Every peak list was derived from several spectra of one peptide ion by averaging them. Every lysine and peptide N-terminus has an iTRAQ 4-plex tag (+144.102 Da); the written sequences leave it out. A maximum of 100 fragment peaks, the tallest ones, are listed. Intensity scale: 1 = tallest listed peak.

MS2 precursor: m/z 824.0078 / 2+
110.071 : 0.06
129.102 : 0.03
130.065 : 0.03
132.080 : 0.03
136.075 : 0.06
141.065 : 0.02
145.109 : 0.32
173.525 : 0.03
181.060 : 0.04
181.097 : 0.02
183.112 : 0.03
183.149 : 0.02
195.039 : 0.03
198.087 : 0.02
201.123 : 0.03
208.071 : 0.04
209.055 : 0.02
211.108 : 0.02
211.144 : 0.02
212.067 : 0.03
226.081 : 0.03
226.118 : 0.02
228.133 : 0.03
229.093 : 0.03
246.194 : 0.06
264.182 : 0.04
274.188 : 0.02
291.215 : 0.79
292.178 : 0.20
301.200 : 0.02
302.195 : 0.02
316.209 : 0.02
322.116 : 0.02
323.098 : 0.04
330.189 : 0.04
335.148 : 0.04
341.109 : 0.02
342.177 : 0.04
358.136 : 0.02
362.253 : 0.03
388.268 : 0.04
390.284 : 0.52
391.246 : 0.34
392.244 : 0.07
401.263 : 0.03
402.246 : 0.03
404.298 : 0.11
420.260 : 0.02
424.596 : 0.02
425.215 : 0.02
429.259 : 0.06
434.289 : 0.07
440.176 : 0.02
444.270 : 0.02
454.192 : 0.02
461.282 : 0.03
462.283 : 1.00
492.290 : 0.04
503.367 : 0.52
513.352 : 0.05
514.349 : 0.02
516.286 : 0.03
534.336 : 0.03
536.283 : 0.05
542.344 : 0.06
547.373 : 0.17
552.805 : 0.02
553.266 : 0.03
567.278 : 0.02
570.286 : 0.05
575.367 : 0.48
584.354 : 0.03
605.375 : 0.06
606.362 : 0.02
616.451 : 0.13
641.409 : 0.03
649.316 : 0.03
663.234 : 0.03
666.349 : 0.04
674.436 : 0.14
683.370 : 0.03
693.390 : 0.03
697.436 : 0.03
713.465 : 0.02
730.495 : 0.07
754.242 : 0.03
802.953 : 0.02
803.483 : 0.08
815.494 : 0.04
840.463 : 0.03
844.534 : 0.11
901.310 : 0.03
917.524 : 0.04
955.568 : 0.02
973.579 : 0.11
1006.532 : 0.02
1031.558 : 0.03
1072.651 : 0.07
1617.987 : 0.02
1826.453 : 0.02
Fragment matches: y1 at 291.215, y2 at 390.284, y3 at 503.367, y4 at 616.451, y5 at 730.495, y6 at 844.534, y7 at 973.579, y8 at 1072.651, b1 at 292.178, b2 at 391.246, b3 at 462.283, b4 at 575.367, b5 at 674.436, b6 at 803.483, b7 at 917.524, b8 at 1031.558, y1-NH3 at 274.188, y5-NH3 at 713.465, y7-H2O at 955.568, b3-H2O at 444.270, a1 at 264.182, a3 at 434.289, a4 at 547.373, p-NH3++ at 815.494, int NI at 228.133, int NN at 229.093, int NNI at 342.177, int ENN at 358.136, tag ion at 145.109, b2 M+1 at 392.244
Assignment: FVAIVENNILVK, 99%
Molecular formula: C72[13C]6H131N17[15N]2O19 | Theoretical neutral mass: 1646.0011 Da | Intensity explained: 71% | Backbone bonds with an ion: 11 of 11 | Stretches of unproven order: none

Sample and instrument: The sample under study is from Plasmodium falciparum. The fragments were produced by HCD.